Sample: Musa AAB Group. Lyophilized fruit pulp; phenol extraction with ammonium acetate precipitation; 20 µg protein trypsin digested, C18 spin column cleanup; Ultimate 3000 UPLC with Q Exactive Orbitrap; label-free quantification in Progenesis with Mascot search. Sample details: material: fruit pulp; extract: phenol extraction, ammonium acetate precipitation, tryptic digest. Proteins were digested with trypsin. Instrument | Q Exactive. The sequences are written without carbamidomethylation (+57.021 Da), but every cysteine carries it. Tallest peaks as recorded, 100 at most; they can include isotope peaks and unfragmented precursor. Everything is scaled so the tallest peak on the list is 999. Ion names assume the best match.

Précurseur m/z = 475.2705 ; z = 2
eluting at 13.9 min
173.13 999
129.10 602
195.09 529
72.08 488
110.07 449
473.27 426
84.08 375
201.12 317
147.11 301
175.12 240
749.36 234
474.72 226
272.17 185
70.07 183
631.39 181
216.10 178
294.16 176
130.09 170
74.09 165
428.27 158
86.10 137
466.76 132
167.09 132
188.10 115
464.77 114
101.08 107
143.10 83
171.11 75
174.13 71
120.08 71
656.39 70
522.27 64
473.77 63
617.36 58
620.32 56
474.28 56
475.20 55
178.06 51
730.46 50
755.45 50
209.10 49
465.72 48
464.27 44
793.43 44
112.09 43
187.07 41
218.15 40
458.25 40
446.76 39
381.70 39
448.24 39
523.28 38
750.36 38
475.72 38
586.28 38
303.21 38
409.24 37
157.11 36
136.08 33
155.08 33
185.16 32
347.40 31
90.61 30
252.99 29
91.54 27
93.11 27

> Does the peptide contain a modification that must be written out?
No reportable modification.

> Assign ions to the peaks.
175.12: y1
272.17: y2
428.27: y3
656.39: y5
755.45: y6
446.76: y7(2+)
195.09: b2
294.16: b3
522.27: b5
157.11: y1-H2O
167.09: a2
466.76: prec-NH3(2+)
70.07: Imm-P
72.08: Imm-V
86.10: Imm-L/I
110.07: Imm-H
112.09: Imm-R-NH3
523.28: b5 13C

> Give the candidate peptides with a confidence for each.
GHVIDRPR, secure

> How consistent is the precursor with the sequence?
m/z (calc) = 475.2700; error = +1.2 ppm.

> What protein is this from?
Uncharacterized protein (A0A804I7K4, Musa acuminata), residues 131 to 138 (shared; other genes: 1).

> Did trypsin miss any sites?
None were missed.

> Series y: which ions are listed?
y1, y2, y3, y5, y6 and y7.